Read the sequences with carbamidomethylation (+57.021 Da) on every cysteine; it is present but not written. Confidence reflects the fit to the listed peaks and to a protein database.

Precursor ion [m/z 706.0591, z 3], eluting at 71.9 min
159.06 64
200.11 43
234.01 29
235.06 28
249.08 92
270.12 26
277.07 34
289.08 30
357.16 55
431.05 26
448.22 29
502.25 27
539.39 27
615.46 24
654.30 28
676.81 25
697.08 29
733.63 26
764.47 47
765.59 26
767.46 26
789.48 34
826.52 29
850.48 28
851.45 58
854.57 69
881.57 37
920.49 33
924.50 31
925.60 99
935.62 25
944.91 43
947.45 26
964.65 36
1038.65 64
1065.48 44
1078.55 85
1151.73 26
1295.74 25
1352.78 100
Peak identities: y4 539.39, y4²⁺ 270.12, y5 654.30, y6 767.46, y7 854.57, y8 925.60, y9 1038.65, y10 1151.73, y12 1295.74, y13 1352.78, y13²⁺ 676.81, y14²⁺ 733.63, y15²⁺ 826.52, y17²⁺ 920.49, b2 277.07, b6 764.47, b10 1078.55, b15²⁺ 789.48, b9-H2O 947.45, a2 249.08, a8 850.48, Imm-W 159.06, b6+i 765.59
Possible peptides:
- LYSTWIGGSILASLDTFK[Label:13C(6)15N(2)]K[Label:13C(6)15N(2)] 0.99
PTMs: a heavy SILAC label on K18 and a heavy SILAC label on K19; Chemical formula: C87[13C]12H154N18[15N]4O28; Calculated monoisotopic mass: 2115.1587 Da; Intensity explained: 64%; Precursor neutral mass: 2115.155 Da

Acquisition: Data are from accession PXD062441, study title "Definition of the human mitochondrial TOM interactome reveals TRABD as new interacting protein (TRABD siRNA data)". The sample material stems from Homo sapiens. Sample details: strain: HEK293 Flp-In T-REx; material: whole cell lysate; medium: SILAC DMEM high glucose with 10% dialyzed FBS; time: 72 h after siRNA transfection; silac mix: TRABD siRNA versus non-targeting siRNA. Digest: trypsin. Acquired on Orbitrap Ascend with HCD. Fragment m/z values are accurate only to about 0.5.